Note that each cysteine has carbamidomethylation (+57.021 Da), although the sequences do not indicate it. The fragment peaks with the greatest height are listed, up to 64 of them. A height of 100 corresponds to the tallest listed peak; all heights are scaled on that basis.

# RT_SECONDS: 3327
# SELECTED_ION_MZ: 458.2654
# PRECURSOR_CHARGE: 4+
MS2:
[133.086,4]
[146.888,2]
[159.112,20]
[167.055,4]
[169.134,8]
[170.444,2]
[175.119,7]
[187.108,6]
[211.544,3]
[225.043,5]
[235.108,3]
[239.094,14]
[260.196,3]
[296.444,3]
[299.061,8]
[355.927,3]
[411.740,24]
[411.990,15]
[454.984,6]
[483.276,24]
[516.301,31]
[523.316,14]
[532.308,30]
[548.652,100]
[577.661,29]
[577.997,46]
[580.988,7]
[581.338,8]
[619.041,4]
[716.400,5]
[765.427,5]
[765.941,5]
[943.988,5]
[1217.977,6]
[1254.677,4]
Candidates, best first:
* VSPVLRDFLERMLVR [90%]
Calculated mass: 1829.0346 Da
Share of listed intensity explained: 73%
Bond coverage: 6 of 14
Protein's organism: Homo sapiens
Observed mass: 1829.032 Da
Residues the ladder does not order: L5-D7, F8-V14
Assigned peaks: 175.119 y1, 532.308 y8^2, 483.276 y11^3, 516.301 y12^3, 548.652 y13^3, 411.740 y13^4, 577.661 y14^3, 187.108 b2, 159.112 a2, 581.338 int PVLRD, 411.990 y13^4 iso1, 577.997 y14^3 iso1

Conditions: The specimen is from Homo sapiens. The enzyme used for digestion was trypsin. Ions fragmented via HCD.